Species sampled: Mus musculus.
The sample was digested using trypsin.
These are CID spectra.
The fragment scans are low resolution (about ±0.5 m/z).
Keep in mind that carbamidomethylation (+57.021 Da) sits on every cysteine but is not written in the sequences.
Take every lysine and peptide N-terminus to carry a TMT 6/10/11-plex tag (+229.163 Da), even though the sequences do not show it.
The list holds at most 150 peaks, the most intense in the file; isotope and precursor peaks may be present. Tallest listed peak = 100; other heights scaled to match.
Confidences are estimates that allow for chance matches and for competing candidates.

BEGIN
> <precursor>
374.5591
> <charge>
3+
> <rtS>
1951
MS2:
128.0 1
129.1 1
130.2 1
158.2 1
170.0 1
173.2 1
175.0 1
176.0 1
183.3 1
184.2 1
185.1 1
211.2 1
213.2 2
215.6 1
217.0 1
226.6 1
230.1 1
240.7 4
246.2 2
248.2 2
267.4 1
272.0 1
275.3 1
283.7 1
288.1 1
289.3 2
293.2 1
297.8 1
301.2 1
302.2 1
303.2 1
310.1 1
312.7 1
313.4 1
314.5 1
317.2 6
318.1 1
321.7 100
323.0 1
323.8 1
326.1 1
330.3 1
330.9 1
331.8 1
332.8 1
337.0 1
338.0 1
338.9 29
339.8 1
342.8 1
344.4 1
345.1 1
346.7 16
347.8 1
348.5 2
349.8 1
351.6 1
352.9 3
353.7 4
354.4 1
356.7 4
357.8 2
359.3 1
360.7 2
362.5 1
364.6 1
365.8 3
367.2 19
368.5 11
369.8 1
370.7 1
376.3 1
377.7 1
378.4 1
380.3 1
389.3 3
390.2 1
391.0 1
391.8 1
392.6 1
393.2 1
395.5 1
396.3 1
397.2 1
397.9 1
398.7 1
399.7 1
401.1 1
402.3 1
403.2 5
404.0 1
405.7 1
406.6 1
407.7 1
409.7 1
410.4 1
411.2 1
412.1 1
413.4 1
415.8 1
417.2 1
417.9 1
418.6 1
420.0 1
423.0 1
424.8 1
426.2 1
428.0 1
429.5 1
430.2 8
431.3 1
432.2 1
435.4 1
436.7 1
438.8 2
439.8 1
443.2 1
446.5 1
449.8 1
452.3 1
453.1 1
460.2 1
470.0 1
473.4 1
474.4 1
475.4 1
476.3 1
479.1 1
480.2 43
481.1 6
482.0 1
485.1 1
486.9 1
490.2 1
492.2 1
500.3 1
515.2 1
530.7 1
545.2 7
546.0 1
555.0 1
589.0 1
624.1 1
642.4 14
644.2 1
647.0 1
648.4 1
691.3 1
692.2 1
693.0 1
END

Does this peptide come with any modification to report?
None to report.

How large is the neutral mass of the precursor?
Multiplying (m/z − 1.00728) by 3 gives a neutral mass of 1120.655 Da.

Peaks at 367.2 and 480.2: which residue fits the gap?
The spacing comes out at 113.0. That corresponds to leucine or isoleucine (L/I), residue mass 113.1.

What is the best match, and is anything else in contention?
1. HLPDLAAR (confidence 0.99)

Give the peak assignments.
[(240.7, "b2++"), (289.3, "b3++"), (317.2, "y3"), (321.7, "y6++"), (346.7, "b4++"), (367.2, "b1"), (368.5, "precursor-H2O+++"), (403.2, "b5++"), (430.2, "y4"), (431.3, "y4 M+1"), (438.8, "b6++"), (480.2, "b2"), (481.1, "b2 M+1"), (545.2, "y5"), (546.0, "y5 M+1"), (642.4, "y6")]

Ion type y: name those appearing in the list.
y3, y4, y5 and y6.

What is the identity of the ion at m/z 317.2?
m/z 317.2 is due to y3, that is, the last 3 residues (AAR), charge 1+.

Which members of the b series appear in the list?
b1, b2, b3, b4, b5 and b6.

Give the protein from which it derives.
Protein shisa-6 (Shisa6, Q3UH99), residues 356 to 363.